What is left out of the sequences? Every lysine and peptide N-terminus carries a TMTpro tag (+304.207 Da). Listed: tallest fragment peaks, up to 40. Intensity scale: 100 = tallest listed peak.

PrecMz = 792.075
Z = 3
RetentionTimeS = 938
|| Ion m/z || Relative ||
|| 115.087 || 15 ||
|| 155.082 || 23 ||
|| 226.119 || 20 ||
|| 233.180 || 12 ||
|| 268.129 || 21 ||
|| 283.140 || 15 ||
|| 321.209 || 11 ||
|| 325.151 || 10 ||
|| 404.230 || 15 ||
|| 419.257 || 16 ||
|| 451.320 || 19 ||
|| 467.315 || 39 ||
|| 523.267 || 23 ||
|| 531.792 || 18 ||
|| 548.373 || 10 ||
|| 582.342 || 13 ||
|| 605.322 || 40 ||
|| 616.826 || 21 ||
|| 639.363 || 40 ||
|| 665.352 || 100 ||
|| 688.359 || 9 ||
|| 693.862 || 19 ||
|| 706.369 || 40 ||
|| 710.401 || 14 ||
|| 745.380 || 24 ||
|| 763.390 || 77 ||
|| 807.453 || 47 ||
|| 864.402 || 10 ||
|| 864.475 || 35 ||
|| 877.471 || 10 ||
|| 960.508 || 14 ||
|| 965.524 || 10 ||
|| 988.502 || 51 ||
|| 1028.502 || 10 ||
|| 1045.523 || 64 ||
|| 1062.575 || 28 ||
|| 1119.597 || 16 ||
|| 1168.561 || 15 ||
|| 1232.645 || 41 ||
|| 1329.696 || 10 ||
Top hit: no reliable match
Precursor neutral mass: 2373.203 Da

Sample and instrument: Species: Mus musculus. Conditions of this sample: extract: streptavidin-enriched biotinylated proteins; fraction: fraction 3. Digestion was done with trypsin. For these spectra the fragmentation method was HCD.